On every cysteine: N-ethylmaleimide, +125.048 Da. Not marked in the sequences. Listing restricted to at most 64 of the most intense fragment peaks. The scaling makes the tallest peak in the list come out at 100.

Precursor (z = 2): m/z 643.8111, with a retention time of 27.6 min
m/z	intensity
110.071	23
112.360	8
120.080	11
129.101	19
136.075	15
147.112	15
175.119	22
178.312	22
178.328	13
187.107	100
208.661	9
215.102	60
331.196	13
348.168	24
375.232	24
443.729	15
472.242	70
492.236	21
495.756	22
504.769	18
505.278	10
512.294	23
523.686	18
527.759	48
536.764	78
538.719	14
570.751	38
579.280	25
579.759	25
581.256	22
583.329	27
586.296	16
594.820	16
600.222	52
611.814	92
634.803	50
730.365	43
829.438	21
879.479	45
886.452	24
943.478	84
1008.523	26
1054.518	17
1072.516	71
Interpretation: DVEGGVM(+15.99)AHSLR [very high]
Modified residues: oxidation on M7
Share of listed intensity explained: 69%
Cleavages seen: 10 of 11
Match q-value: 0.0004
Protein: Inositol-1-monophosphatase (FGENESH: predicted gene_9.79, A0A0K3CJP0)
Taxon: Rhodotorula toruloides
Precursor neutral mass: 1285.608 Da
Fragment assignments: 110.071 (imm H), 175.119 (y1), 187.107 (a2), 215.102 (b2), 375.232 (y3), 443.729 (y8²⁺), 472.242 (y9²⁺), 512.294 (y4), 527.759 (y10-H2O²⁺), 536.764 (y10²⁺), 583.329 (y5), 586.296 (y11²⁺), 611.814 (precursor-CH4SO²⁺), 634.803 (precursor-H2O²⁺), 730.365 (y6), 829.438 (y7), 879.479 (y9-CH4SO), 886.452 (y8), 943.478 (y9), 1008.523 (y10-CH4SO), 1054.518 (y10-H2O), 1072.516 (y10)

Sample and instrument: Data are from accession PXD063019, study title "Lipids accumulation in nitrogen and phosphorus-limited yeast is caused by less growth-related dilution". Species listed for the study: Yarrowia lipolytica and Rhodotorula toruloides. Experimental condition: strain: IFO0880; material: cells; method: label-free data-dependent acquisition, Orbitrap Fusion Lumos. Digestion: trypsin. Fragmentation: HCD.